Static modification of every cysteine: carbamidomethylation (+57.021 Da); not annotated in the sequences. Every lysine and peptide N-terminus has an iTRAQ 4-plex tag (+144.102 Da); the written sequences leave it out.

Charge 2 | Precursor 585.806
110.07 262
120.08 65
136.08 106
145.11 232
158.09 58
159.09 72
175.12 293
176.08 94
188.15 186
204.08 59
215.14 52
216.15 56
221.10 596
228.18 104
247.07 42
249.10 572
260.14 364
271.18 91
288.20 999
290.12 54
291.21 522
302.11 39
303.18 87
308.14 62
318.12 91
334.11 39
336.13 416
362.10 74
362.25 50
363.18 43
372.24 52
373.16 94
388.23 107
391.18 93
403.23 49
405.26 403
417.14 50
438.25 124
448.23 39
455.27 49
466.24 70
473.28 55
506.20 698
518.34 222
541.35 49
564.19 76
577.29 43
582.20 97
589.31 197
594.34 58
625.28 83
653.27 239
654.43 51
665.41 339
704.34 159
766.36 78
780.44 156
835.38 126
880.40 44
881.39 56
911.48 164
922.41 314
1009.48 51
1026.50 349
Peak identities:
291.21  y1
405.26  y2
518.34  y3
665.41  y4
780.44  y5
911.48  y6
260.14  b1
391.18  b2
506.20  b3
653.27  b4
766.36  b5
880.40  b6
388.23  y2-17
373.16  b2-18
363.18  a2
625.28  a4
577.29  precursor-17(2+)
120.08  imm(F)
145.11  whole tag
ID: DMDFLNK
How sure: 99%
Elemental formula: C46[13C]6H83N11[15N]2O15S; Cleavages seen: 6 of 6; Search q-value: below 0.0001; Protein: Phosphatidylinositol 5-phosphate 4-kinase type-2 gamma (Pip4k2c, Q91XU3); Protein's organism: Mus musculus; Neutral mass: 1169.597 Da; Residues the ladder does not order: none

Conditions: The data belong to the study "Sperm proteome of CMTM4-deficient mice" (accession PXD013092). The sample was sourced from Mus musculus. Cleaved with trypsin. The peptides were measured on Q Exactive.